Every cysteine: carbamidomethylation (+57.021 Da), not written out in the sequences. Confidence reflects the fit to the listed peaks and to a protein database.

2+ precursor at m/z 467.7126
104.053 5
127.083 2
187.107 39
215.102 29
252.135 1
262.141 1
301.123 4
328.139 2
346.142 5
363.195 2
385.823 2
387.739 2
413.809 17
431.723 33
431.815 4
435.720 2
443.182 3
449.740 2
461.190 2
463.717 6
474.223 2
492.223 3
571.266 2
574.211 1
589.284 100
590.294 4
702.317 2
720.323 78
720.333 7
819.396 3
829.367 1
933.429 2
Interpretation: DVMPETDK (confidence 0.99)
Mods: none | Chemical formula: C38H63N9O16S | Theoretical neutral mass: 933.4113 Da | Precursor error: -0.7 ppm | Intensity explained: 73% | Bond coverage: 5 of 7 | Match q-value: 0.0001
Marked peaks: immonium M = 104.053 | a2+ = 187.107 | b2+ = 215.102 | y2+ = 262.141 | b3-H2O+ = 328.139 | b3+ = 346.142 | y4-H2O+ = 474.223 | y4+ = 492.223 | y5-H2O+ = 571.266 | y5+ = 589.284 | y6-H2O+ = 702.317 | y6+ = 720.323 | y7+ = 819.396

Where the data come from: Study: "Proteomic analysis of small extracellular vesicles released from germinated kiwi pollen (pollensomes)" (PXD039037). Sample origin: Actinidia chinensis. EVs pelleted by ultracentrifugation (100000 g) from germination medium, lysed in RIPA, S-trap trypsin digestion, RP-HPLC (C18 microflow) on TripleTOF 6600+, data-dependent acquisition (Top 30). Conditions of this sample: material: extracellular vesicles from pollen; treatment: germinated pollen; medium: germination medium (10% sucrose, boric acid, calcium nitrate). The digesting enzyme was trypsin. MS/MS acquired on TripleTOF 6600.